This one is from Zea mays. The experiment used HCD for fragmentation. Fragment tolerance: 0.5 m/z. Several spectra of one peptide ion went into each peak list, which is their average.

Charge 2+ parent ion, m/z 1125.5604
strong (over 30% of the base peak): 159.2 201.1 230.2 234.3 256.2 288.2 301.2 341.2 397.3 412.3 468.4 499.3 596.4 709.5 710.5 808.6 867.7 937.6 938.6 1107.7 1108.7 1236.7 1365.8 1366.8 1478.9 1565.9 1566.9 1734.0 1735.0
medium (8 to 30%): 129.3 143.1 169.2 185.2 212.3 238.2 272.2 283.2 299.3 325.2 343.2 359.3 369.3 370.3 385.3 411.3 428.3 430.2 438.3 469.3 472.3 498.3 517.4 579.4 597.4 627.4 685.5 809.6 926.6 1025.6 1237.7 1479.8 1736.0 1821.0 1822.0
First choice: SAAAESPASIEEGIEVLQAYSK (prob. 0.99)
Elemental formula: C97H156N24O37
Calculated monoisotopic mass: 2249.1063 Da
Intensity explained: 74%
Order taken from the database: S1-A2, P7-A8, G13-I14, S21-K22
Annotation:
1365.8	y12
1735.0	y16 iso1
1734.0	y16
230.2	b3
709.5	y6
867.7	y16(2+)
1366.8	y12 iso1
1107.7	y10
468.4	y4
937.6	y8
596.4	y5
1236.7	y11
1565.9	y14
301.2	b4
1108.7	y10 iso1
397.3	y3
159.2	b2
412.3	b5-18
1566.9	y14 iso1
499.3	b6-18
1478.9	y13
234.3	y2
938.6	y8 iso1
808.6	y7
710.5	y6 iso1
517.4	b6
1237.7	y11 iso1
1822.0	y17 iso1
1821.0	y17
1479.8	y13 iso1
579.4	y5-17
430.2	b5
469.3	y4 iso1
283.2	b4-18
685.5	b8
212.3	b3-18
597.4	y5 iso1
809.6	y7 iso1